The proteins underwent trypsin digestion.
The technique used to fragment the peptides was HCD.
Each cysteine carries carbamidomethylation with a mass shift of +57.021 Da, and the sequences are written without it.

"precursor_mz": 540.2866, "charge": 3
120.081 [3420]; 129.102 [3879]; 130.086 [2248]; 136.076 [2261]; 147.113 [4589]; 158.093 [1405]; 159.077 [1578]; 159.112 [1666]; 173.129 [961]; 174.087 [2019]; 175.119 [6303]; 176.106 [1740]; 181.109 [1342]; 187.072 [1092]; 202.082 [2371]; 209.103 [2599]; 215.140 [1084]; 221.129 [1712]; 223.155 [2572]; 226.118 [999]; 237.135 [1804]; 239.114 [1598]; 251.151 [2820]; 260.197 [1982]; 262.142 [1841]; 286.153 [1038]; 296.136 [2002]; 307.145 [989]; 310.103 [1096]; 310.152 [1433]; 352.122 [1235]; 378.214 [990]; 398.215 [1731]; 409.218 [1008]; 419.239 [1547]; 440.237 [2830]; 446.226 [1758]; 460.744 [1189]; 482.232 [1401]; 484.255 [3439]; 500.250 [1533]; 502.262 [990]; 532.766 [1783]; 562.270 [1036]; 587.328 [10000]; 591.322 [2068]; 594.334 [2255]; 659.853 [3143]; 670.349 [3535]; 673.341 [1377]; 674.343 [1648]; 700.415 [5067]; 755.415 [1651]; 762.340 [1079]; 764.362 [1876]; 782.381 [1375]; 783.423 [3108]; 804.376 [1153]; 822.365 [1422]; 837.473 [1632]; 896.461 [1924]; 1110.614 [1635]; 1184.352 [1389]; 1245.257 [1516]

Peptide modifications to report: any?
No, none to report.

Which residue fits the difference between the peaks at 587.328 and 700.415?
They sit 113.087 apart, and that matches leucine or isoleucine (L/I) (residue mass 113.084).

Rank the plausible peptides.
NSVHATTAHIGQVQR
Certainty: 99%
Runners-up: none close

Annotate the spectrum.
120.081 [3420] ?; 129.102 [3879] ?; 130.086 [2248] ?; 136.076 [2261] ?; 147.113 [4589] ?; 158.093 [1405] y1-NH3; 159.077 [1578] ?; 159.112 [1666] ?; 173.129 [961] ?; 174.087 [2019] a2; 175.119 [6303] y1; 176.106 [1740] ?; 181.109 [1342] ?; 187.072 [1092] ?; 202.082 [2371] b2; 209.103 [2599] ?; 215.140 [1084] ?; 221.129 [1712] ?; 223.155 [2572] ?; 226.118 [999] ?; 237.135 [1804] ?; 239.114 [1598] ?; 251.151 [2820] ?; 260.197 [1982] ?; 262.142 [1841] ?; 286.153 [1038] y2-NH3; 296.136 [2002] ?; 307.145 [989] ?; 310.103 [1096] ?; 310.152 [1433] HAT internal; 352.122 [1235] ?; 378.214 [990] ?; 398.215 [1731] ?; 409.218 [1008] VHAT internal; 419.239 [1547] y7++; 440.237 [2830] y12+++; 446.226 [1758] ?; 460.744 [1189] ?; 482.232 [1401] ?; 484.255 [3439] ?; 500.250 [1533] ?; 502.262 [990] ?; 532.766 [1783] ?; 562.270 [1036] ?; 587.328 [10000] y5; 591.322 [2068] y11++; 594.334 [2255] ?; 659.853 [3143] y12++; 670.349 [3535] ?; 673.341 [1377] ?; 674.343 [1648] ?; 700.415 [5067] y6; 755.415 [1651] ?; 762.340 [1079] ?; 764.362 [1876] ?; 782.381 [1375] b8; 783.423 [3108] ?; 804.376 [1153] ?; 822.365 [1422] ?; 837.473 [1632] y7; 896.461 [1924] ?; 1110.614 [1635] y10; 1184.352 [1389] ?; 1245.257 [1516] ?